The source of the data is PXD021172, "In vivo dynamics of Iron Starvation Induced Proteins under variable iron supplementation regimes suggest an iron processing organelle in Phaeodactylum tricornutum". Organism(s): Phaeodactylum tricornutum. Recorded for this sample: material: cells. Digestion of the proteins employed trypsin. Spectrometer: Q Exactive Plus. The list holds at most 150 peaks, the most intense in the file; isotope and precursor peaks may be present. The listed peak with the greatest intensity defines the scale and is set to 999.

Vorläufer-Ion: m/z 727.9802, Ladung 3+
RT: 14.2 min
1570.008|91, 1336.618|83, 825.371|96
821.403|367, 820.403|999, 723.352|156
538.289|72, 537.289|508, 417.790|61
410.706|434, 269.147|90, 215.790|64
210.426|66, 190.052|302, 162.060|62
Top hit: (+42.01)-M(+15.99)M(+15.99)QSHVTSEEQPGEPHQR (0.60)
Measured neutral mass: 2180.919 Da
Annotation: y4 537.29, y4^2+ 269.15, y6 723.35, y7 820.40, y7^2+ 410.71, b1 190.05, a1 162.06, y4 M+1 538.29, y7 M+1 821.40